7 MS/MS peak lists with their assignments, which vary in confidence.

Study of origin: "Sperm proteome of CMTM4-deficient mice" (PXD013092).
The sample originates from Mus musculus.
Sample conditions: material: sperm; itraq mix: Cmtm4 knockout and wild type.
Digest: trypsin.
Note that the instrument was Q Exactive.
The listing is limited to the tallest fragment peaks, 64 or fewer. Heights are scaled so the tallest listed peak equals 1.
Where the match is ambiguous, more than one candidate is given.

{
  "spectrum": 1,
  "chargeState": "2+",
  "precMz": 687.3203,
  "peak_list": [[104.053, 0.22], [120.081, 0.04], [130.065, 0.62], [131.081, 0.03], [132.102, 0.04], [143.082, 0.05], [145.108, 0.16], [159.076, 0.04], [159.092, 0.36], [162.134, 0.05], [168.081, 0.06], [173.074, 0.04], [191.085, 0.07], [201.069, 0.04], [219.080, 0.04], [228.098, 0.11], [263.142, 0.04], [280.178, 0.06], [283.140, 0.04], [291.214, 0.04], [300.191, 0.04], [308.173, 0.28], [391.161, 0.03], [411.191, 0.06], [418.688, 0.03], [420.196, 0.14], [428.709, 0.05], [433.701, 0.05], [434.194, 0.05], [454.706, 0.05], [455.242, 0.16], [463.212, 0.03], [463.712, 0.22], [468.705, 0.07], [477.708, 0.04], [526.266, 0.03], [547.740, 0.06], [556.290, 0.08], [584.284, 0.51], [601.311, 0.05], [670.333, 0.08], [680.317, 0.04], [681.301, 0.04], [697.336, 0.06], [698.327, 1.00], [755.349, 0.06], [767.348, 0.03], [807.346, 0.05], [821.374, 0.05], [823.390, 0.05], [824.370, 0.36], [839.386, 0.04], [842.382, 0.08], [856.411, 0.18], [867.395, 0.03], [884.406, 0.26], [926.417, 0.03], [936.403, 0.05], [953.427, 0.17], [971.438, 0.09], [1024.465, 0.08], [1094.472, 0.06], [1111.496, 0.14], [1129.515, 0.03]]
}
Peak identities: y1 +I at 132.102, y2 +M at 263.142, b1 +(itraq4)-Y at 308.173, b2 +F at 455.242, b3 +E at 584.284, b4 +N at 698.327, b5 +W at 884.406, b6 +S at 971.438, b8 +AS(-h2o) at 1111.496, b4-H2O at 680.317, b4-NH3 at 681.301, b6-H2O at 953.427, b7-H2O at 1024.465, b8-NH3 at 1094.472, a1 at 280.178, a3 at 556.290, a4 at 670.333, a5 at 856.411, internal-SA-CO at 131.081, internal-SA at 159.076, internal-S(-h2o)M-CO at 173.074, internal-S(-h2o)M at 201.069, internal-SAS(-h2o) at 228.098, internal-FEN at 391.161, imm(M) at 104.053, imm(F) at 120.081, imm(W) at 159.092, intact tag at 145.108
Peptide candidates: {"(itraq4)-YFENWSAS(-h2o)MI": 0.65, "(itraq4)-YFENWS(-h2o)ASMI": 0.25}

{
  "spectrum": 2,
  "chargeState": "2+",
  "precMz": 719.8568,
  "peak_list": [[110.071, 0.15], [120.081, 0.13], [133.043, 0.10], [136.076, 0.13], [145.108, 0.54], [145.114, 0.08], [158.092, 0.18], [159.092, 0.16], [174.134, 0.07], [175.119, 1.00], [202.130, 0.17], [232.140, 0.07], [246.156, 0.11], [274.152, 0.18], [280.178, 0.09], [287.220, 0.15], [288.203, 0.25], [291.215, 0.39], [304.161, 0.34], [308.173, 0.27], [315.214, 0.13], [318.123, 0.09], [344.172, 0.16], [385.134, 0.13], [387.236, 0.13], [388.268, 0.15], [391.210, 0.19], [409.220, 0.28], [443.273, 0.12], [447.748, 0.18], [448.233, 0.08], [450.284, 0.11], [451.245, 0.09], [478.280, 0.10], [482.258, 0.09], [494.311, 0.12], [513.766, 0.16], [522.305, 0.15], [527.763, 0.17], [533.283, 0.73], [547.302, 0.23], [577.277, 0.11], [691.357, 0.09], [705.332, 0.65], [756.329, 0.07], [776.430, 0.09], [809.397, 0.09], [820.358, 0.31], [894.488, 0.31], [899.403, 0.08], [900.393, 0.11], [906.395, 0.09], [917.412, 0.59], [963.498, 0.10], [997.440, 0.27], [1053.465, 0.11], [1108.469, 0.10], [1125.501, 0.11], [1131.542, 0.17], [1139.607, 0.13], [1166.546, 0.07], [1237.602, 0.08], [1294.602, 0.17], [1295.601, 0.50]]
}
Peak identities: y1 +R at 175.119, y4 +TAW at 533.283, y6 +GD at 705.332, y7 +N(deam) at 820.358, y8 +P at 917.412, y10 +TL at 1131.542, b1 +(itraq4)-Y at 308.173, b2 +T at 409.220, b3 +L at 522.305, y1-NH3 at 158.092, y2-NH3 at 344.172, y8-H2O at 899.403, y8-NH3 at 900.393, b2-H2O at 391.210, a1 at 280.178, a3 at 494.311, internal-PN(deam)GD at 385.134, imm(Y) at 136.076, imm(W) at 159.092, intact tag at 145.108
Peptide candidates: {"(itraq4)-YTLPN(deam)GDTAWR": 0.99}
Calculated mass: 1437.7010 Da
Mass error: -1.4 ppm
Backbone bonds with an ion: 7 of 10

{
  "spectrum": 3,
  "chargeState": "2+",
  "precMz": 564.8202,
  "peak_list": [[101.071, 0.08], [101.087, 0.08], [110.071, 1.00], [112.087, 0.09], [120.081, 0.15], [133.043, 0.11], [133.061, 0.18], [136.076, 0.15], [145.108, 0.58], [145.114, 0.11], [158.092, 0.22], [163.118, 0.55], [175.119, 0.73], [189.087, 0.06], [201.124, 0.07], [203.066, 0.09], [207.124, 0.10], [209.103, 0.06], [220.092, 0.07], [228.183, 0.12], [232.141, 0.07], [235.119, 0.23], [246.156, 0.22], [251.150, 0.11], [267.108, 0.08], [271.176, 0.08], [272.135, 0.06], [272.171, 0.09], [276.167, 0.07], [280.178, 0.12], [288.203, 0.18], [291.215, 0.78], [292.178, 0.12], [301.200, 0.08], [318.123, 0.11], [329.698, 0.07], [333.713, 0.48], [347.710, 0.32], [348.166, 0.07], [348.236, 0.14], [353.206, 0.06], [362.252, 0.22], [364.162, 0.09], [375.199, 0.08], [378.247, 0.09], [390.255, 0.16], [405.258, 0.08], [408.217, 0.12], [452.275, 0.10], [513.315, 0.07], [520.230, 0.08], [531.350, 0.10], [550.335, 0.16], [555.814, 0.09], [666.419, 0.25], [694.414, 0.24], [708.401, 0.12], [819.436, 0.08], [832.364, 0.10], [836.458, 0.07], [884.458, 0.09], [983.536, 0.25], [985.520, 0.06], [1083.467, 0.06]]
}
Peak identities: y1 +K(itraq4) at 291.215, y2 +A at 362.252, y4 +ST at 550.335, y6 +SA at 708.401, y7 +Q at 836.458, b1 +(itraq4)-F at 292.178, y7-NH3 at 819.436, imm(Q) at 101.071, imm(F) at 120.081, intact tag at 145.108
Peptide candidates: {"(itraq4)-FQSASTAK(itraq4) isolated at M+1": 0.98}
Calculated mass: 1126.6226 Da
Backbone bonds with an ion: 5 of 7

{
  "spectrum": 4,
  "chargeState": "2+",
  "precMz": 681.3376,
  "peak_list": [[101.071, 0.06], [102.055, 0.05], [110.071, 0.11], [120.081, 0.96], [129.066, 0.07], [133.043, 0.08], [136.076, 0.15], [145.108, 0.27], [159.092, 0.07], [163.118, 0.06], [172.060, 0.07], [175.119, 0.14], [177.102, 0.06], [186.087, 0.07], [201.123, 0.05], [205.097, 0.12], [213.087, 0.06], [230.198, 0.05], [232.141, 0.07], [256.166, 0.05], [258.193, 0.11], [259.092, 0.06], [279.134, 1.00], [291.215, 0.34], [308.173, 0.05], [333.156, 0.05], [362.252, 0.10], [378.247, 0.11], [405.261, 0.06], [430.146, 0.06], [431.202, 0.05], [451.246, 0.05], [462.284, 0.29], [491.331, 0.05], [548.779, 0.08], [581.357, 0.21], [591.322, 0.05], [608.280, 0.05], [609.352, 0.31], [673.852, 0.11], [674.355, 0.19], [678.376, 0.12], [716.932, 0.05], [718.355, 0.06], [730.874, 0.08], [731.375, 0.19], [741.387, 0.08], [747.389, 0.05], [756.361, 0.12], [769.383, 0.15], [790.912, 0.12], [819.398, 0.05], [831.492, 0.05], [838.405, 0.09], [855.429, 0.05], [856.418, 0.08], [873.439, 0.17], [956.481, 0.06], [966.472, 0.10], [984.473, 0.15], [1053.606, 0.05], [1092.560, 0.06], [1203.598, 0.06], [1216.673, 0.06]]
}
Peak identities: y2 +PY at 279.134, b1 +(itraq4)-I at 258.193, b2 +F at 405.261, b3 +G at 462.284, b4 +F at 609.352, b5 +C(cam) at 769.383, b6 +S at 856.418, b7 +Q at 984.473, b6-H2O at 838.405, a1 at 230.198, a4 at 581.357, a5 at 741.387, a7 at 956.481, internal-FG-CO at 177.102, internal-FG at 205.097, imm(Q) at 101.071, imm(F) at 120.081, imm(C(cam)) at 133.043, imm(Y) at 136.076, intact tag at 145.108
Peptide candidates: {"(itraq4)-IFGFC(cam)SQVPY": 0.99}
Calculated mass: 1360.6607 Da
Mass error: -0.1 ppm
Backbone bonds with an ion: 8 of 9

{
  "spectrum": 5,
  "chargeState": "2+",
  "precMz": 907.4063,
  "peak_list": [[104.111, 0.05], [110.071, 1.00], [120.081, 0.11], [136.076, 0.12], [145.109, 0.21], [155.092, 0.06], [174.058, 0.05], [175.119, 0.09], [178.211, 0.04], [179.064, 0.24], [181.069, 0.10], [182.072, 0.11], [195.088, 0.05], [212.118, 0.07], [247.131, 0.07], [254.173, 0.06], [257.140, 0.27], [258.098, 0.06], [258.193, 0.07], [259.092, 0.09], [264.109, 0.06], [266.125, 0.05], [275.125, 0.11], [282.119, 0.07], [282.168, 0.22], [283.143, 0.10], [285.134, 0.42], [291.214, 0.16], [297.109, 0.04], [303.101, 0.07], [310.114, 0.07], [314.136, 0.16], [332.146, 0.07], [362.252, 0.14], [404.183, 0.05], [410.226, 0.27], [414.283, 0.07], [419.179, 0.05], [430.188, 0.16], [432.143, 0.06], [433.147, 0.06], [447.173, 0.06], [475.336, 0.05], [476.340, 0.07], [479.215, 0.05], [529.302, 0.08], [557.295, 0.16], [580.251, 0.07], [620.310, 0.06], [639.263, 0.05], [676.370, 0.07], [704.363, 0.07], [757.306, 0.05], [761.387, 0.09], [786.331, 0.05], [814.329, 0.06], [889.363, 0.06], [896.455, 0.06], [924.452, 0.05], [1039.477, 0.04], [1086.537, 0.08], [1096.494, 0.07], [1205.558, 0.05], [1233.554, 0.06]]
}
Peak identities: y4 at 580.251, y7 +N(deam)GH at 889.363, b1 +(itraq4)-H at 282.168, b2 +Q at 410.226, b3 +F at 557.295, b4 +F at 704.363, b5 +G at 761.387, b6 +Y at 924.452, b7 +N(deam) at 1039.477, b8 +G at 1096.494, b9 +H at 1233.554, y6-NH3 at 757.306, a1 at 254.173, a3 at 529.302, a4 at 676.370, a6 at 896.455, a9 at 1205.558, internal-N(deam)GH at 310.114, internal-GHH at 332.146, internal-N(deam)GHH at 447.173, internal-GHHF at 479.215, imm(H) at 110.071, imm(F) at 120.081, imm(Y) at 136.076, intact tag at 145.109
Peptide candidates: {"(itraq4)-HQFFGYN(deam)GHHFYN isolated at M+1": 0.90}
Calculated mass: 1811.7926 Da
Backbone bonds with an ion: 9 of 12

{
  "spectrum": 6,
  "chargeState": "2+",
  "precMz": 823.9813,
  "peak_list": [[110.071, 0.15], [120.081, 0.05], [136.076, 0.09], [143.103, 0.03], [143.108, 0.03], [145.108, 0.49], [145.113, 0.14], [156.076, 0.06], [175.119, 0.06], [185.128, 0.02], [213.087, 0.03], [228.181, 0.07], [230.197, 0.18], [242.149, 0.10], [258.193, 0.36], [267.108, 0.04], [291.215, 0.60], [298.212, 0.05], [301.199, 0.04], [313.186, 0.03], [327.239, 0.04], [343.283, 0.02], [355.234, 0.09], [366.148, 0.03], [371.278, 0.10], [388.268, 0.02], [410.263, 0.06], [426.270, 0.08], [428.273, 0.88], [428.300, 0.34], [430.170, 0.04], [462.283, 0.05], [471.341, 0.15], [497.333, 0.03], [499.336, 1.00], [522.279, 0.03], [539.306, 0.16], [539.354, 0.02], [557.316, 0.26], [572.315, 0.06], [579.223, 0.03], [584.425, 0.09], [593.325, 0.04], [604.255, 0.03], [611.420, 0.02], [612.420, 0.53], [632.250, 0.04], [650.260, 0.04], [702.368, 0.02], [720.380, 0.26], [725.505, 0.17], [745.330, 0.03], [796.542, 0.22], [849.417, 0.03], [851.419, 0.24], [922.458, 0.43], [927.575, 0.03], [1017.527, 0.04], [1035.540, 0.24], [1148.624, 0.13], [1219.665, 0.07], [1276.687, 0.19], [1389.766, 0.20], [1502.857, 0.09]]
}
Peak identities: y1 +K(itraq4) at 291.215, y2 +H at 428.273, y3 +E at 557.316, y4 +Y at 720.380, y5 +M at 851.419, y6 +A at 922.458, y7 +I at 1035.540, y8 +L at 1148.624, y10 +GA at 1276.687, y11 +L at 1389.766, b1 +(itraq4)-I at 258.193, b2 +L at 371.278, b3 +G at 428.300, b4 +A at 499.336, b5 +L at 612.420, b6 +I at 725.505, b7 +A at 796.542, b8 +M at 927.575, y2-H2O at 410.263, y3-H2O at 539.306, y4-H2O at 702.368, y7-H2O at 1017.527, a1 at 230.197, a2 at 343.283, a4 at 471.341, a5 at 584.425, internal-AL at 185.128, internal-LGA at 242.149, internal-EH at 267.108, internal-ALI at 298.212, internal-LGAL at 355.234, internal-AMY at 366.148, internal-YEH at 430.170, imm(H) at 110.071, imm(Y) at 136.076, intact tag at 145.108
Peptide candidates: {"(itraq4)-ILGALIAMYEHK(itraq4)": 0.99}
Calculated mass: 1645.9469 Da
Mass error: +0.7 ppm
Backbone bonds with an ion: 11 of 11

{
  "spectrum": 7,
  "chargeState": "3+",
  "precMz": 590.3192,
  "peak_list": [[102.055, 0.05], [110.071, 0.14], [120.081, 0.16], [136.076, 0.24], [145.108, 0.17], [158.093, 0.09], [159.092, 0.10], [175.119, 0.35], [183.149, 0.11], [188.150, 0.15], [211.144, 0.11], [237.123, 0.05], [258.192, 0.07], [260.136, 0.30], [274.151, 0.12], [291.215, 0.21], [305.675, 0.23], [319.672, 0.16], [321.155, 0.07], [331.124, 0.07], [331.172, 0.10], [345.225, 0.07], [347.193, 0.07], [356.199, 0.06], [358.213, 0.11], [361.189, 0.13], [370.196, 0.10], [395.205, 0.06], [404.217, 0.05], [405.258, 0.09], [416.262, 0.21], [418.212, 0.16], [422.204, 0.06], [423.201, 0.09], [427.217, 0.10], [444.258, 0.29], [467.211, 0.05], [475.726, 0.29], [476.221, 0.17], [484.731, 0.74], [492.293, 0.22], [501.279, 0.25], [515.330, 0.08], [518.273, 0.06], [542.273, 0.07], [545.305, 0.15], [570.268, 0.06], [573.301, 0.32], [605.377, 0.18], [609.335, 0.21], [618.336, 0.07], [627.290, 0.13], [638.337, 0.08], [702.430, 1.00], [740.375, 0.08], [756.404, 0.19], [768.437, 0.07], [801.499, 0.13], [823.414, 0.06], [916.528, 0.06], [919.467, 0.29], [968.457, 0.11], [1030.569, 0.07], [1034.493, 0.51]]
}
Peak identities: y1 +R at 175.119, y3 +LG at 345.225, y4 +F at 492.293, y5 +L at 605.377, y6 +P at 702.430, y7 +V at 801.499, y8 +D at 916.528, y9 +N at 1030.569, b1 +(itraq4)-I at 258.192, b3 +QD at 501.279, b4 +H at 638.337, b4(2+) at 319.672, b5(2+) +T at 370.196, b6(2+) +N at 427.217, b7 +D at 968.457, b7(2+) at 484.731, y1-NH3 at 158.093, b5-H2O(2+) at 361.189, b6-H2O(2+) at 418.212, b7-H2O(2+) at 475.726, b7-NH3(2+) at 476.221, internal-PL-CO at 183.149, internal-PL at 211.144, internal-TND at 331.124, internal-PLF at 358.213, imm(H) at 110.071, imm(F) at 120.081, intact tag at 145.108
Peptide candidates: {"(itraq4)-IQDHTNDVPLFLGR": 0.99}
Calculated mass: 1767.9390 Da
Mass error: -1.8 ppm
Backbone bonds with an ion: 11 of 13